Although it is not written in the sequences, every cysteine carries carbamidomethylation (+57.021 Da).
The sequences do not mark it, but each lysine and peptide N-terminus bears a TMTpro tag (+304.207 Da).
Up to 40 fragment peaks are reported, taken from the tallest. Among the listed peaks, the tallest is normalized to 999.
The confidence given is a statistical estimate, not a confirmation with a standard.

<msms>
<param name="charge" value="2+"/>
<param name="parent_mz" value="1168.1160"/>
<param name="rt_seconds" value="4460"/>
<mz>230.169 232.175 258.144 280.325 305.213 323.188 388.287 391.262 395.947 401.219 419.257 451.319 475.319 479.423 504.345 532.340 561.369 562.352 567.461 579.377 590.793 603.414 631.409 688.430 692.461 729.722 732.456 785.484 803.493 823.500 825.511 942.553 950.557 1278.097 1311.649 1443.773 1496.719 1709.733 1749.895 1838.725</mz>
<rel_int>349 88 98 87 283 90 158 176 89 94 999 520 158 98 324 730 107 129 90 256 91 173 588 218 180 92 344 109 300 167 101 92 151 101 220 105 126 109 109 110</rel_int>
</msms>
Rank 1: NLVTAFSNMDDMLQK
Probability: 99%
PTMs: only the fixed ones; Chemical formula: C89[13C]14H169N21[15N]4O31S2; Monoisotopic mass: 2334.2209 Da; Matched intensity: 66%; Protein match: Collagen alpha-1(XV) chain (COL15A1, P39059); Protein's organism: Homo sapiens; Precursor neutral mass: 2334.217 Da
Ion assignments:
ion	m/z
b1	419.257
b2	532.340
b3	631.409
y1	451.319
b4	732.456
a2	504.345
b5	803.493
tag ion	305.213
y2	579.377
y3	692.461
a1	391.262
a3	603.414
y4	823.500
b6	950.557
y2-NH3	562.352
b5-H2O	785.484
y2-H2O	561.369

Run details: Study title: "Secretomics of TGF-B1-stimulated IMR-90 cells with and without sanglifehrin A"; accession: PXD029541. Sampled organism(s): Homo sapiens. Sample conditions: strain: IMR-90; material: lung fibroblast culture supernatant (secretome); method: TMT multiplexed, Orbitrap Fusion Lumos; extract: tryptic peptides. Digest: trypsin.